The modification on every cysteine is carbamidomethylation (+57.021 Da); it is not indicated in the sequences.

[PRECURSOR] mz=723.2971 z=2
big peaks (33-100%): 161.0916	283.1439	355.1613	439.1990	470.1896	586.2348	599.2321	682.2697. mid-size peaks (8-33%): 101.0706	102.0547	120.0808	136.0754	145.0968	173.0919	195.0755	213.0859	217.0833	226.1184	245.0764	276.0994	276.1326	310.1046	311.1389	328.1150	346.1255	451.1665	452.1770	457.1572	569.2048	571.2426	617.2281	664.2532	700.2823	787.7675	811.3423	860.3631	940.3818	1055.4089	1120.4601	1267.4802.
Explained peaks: 586.2348 [b4], 439.1990 [b3], 470.1896 [PQED internal], 161.0916 [y2], 283.1439 [a2], 599.2321 [PQEDE internal], 355.1613 [PQE internal], 226.1184 [PQ internal], 328.1150 [DET-H2O internal], 136.0754 [Y immonium], 173.0919 [TA internal], 1055.4089 [b8], 940.3818 [b7], 245.0764 [ED internal], 101.0706 [Q immonium], 276.0994 [QM[+15.9949] internal], 145.0968 [TA-CO internal], 311.1389 [b2], 700.2823 [PQEDET internal], 102.0547 [E immonium], 1267.4802 [b10-H2O], 860.3631 [y8], 120.0808 [F immonium], 346.1255 [DET internal], 811.3423 [b6], 276.1326 [FQ internal], 569.2048 [b4-NH3], 1120.4601 [b9-CH4SO], 217.0833 [ED-CO internal]
Putative peptide: YFQM[+15.9949]PQEDETAA
ID confidence: 99%
Modified residues: oxidation on M4 | Formula: C62H88N14O24S | Calculated monoisotopic mass: 1444.5817 Da | Precursor error: -1.4 ppm | Share of listed intensity explained: 80% | Bonds covered: 7 of 11 | Source protein: Large ribosomal subunit protein eL22 (TGRH88_031200, A0A7J6K8Z6) | Species: Toxoplasma gondii

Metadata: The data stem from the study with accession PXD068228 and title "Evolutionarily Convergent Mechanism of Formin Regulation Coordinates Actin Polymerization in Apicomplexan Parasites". Sampled organism(s): Toxoplasma gondii ME49. Recorded for this sample: strain: ME49; extract: in-gel tryptic digest. Enzyme used for proteolysis: trypsin. The instrument was Orbitrap Eclipse.